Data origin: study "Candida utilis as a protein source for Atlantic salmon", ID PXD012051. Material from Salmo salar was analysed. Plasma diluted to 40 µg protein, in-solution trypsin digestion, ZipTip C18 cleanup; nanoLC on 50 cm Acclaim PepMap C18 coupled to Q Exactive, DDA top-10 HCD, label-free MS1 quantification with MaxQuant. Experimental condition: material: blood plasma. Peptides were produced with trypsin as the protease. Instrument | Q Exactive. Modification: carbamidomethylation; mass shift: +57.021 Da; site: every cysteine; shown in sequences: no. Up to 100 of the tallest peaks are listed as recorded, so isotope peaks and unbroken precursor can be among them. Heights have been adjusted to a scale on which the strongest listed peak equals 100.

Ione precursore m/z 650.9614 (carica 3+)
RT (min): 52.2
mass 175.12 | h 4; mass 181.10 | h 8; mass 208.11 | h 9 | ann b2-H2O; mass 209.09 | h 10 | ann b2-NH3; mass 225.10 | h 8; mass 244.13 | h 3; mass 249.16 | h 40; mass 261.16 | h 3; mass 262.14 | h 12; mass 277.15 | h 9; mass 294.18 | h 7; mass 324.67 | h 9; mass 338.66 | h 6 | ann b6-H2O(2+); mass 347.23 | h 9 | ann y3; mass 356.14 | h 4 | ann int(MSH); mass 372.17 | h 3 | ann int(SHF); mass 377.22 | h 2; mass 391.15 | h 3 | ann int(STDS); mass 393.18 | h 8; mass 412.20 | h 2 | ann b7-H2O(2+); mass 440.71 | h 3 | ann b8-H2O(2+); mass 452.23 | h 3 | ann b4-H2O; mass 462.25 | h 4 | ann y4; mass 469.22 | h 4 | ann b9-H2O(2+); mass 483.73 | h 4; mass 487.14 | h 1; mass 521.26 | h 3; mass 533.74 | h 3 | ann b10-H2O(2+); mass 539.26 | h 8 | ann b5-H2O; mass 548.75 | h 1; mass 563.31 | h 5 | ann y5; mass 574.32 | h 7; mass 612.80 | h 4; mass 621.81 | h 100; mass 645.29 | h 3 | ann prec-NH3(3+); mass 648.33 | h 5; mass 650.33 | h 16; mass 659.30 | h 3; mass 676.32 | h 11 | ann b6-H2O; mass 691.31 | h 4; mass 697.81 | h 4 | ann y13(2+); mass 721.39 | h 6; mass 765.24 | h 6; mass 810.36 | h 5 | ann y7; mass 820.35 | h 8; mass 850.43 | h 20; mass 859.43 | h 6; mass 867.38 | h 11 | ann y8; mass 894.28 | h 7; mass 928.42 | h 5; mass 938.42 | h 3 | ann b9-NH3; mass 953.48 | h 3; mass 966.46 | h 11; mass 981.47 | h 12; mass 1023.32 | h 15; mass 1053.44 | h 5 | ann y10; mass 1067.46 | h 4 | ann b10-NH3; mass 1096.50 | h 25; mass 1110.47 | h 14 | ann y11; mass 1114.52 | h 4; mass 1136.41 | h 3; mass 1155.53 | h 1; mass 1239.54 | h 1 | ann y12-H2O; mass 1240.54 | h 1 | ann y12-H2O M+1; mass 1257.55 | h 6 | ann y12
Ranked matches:
  QPIMSHFGGEGCSTDSIK [99%]
Modified residues: only the fixed ones; Matched intensity: 27%; Bonds covered: 9 of 17; Organism: Salmo salar; Measured neutral mass: 1949.862 Da; Order taken from the database: Q1-S5, G9-E10, C12-S13, S16-K18